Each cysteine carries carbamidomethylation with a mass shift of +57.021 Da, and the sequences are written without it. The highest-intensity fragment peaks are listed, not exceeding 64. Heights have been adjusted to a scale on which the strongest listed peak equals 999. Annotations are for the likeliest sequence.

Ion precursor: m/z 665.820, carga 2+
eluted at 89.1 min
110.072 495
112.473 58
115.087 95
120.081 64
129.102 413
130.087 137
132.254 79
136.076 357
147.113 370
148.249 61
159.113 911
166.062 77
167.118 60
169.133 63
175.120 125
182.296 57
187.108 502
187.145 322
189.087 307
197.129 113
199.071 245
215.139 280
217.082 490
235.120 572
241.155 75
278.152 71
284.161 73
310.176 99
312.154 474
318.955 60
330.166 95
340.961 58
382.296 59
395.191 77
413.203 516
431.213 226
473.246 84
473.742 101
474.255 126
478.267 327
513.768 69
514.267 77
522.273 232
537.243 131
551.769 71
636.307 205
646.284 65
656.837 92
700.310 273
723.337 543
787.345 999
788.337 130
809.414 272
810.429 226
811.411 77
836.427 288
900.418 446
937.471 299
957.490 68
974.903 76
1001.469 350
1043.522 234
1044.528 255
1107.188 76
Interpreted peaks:
mz,ion
175.120,y1 +R
537.243,y4 +NM(ox)T
700.310,y5 +Y
787.345,y6 +S
900.418,y7 +L
1001.469,y8 +T
217.082,b2 +DT
330.166,b3 +L
431.213,b4 +T
473.246,y4-CH4SO
636.307,y5-CH4SO
723.337,y6-CH4SO
836.427,y7-CH4SO
937.471,y8-CH4SO
199.071,b2-H2O
312.154,b3-H2O
413.203,b4-H2O
189.087,a2
136.076,immonium Y
Possible sequences:
1. DTLTLSYNM(ox)TR | 99%
Modified residues: oxidation on M9
Molecular formula: C55H91N15O21S
Theoretical neutral mass: 1329.6235 Da
Bond coverage: 7 of 10
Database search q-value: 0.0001
Neutral mass: 1329.625 Da

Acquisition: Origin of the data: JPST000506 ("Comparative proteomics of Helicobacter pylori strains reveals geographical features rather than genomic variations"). The sample: organism: Helicobacter pylori. Proteins were cut into peptides with trypsin.